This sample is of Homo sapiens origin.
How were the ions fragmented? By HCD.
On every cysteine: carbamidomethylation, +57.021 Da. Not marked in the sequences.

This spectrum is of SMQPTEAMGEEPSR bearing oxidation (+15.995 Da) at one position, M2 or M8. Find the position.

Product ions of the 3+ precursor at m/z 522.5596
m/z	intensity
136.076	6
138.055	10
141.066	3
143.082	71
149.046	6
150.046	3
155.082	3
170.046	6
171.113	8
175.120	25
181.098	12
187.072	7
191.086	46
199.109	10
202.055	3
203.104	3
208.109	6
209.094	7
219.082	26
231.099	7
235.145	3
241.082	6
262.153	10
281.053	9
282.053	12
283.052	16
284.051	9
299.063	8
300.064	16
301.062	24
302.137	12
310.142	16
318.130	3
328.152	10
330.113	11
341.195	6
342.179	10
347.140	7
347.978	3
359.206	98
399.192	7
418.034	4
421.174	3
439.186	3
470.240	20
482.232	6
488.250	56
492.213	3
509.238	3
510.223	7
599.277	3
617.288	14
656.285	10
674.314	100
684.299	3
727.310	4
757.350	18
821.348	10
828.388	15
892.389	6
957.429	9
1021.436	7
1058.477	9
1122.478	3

It sits on M8: SMQPTEAM(ox)GEEPSR. On the basis of b2 at 219.082, b3 at 347.140 and y7 at 821.348, the site that fits is M8, not M2.

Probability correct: 0.99
Matched peaks: 171.113 -> PT-CO internal, 175.120 -> y1, 181.098 -> PT-H2O internal, 187.072 -> GE internal, 191.086 -> a2, 199.109 -> PT internal, 203.104 -> TE-CO internal, 219.082 -> b2, 231.099 -> TE internal, 262.153 -> y2, 302.137 -> TEA internal, 310.142 -> PTE-H2O internal, 328.152 -> PTE internal, 330.113 -> b3-NH3, 341.195 -> y3-H2O, 342.179 -> y3-NH3, 347.140 -> b3, 359.206 -> y3, 399.192 -> PTEA internal, 470.240 -> y4-H2O, 488.250 -> y4, 599.277 -> y5-H2O, 617.288 -> y5, 674.314 -> y6, 727.310 -> b7-H2O, 757.350 -> y7-CH4SO, 821.348 -> y7, 828.388 -> y8-CH4SO, 892.389 -> y8, 957.429 -> y9-CH4SO, 1021.436 -> y9, 1058.477 -> y10-CH4SO, 1122.478 -> y10